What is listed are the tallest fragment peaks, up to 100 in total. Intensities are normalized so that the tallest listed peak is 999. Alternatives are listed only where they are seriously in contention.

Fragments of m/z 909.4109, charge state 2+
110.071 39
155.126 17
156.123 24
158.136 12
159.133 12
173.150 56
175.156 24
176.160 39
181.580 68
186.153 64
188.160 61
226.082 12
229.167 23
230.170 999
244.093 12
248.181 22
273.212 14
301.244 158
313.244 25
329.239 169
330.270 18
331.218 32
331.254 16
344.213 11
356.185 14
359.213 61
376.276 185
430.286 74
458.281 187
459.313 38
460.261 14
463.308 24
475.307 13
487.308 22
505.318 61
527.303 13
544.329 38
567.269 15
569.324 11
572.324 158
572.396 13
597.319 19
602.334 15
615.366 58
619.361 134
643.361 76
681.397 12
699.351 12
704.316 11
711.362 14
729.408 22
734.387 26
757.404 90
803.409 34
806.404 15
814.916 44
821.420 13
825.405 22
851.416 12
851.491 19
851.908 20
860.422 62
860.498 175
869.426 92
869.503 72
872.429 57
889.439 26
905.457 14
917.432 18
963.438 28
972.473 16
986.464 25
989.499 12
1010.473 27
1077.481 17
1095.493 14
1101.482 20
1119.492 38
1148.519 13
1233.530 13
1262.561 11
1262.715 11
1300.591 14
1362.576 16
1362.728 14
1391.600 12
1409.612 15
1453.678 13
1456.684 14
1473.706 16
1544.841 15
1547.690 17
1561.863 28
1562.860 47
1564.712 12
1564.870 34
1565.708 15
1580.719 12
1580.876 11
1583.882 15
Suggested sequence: [TMT6plex]-VENANC[Carbamidomethyl]S[Phospho]DNEK[TMT6plex]
Probability correct: 0.99
PTMs: a TMT 6/10/11-plex tag on the N-terminus, carbamidomethylation on C6, phosphorylation on S7 and a TMT 6/10/11-plex tag on K11 | Molecular formula: C64[13C]8H119N18[15N]2O30PS | Error: +0.2 ppm | Matched intensity: 59% | Protein: Ribosome quality control complex subunit 2 (PF3D7_1202600, A0A144A0J9) | Protein positions: 309-319 | Taxon: Plasmodium falciparum | Measured neutral mass: 1816.807 Da
Fragment matches: intact tag = 230.17; a_1 = 301.24; b_1 = 329.24; y_1 = 376.28; a_2 = 430.29; b_2 = 458.28; y_2-H2O = 487.31; y_2 = 505.32; a_3 = 544.33; b_3 = 572.32; y_3-NH3 = 602.33; a_4 = 615.37; y_3 = 619.36; b_4 = 643.36; a_5 = 729.41; y_4 = 734.39; b_5 = 757.40; y_5-H3PO4 = 803.41; precursor-H3PO4^2+ = 860.42; a_6 = 889.44; b_6 = 917.43; y_6-H3PO4 = 963.44; b_7-H3PO4 = 986.46; y_7-H3PO4 = 1077.48; b_8-H3PO4 = 1101.48; y_8-H3PO4 = 1148.52; y_9-H3PO4 = 1262.56; y_10-H3PO4 = 1391.60

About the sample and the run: organism=Plasmodium falciparum 3D7. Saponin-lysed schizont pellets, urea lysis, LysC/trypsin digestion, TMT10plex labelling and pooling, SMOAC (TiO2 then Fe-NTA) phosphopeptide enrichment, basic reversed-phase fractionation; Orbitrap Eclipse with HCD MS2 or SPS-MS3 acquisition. The peptides come from proteins digested with trypsin. Measured on Orbitrap Eclipse (HCD).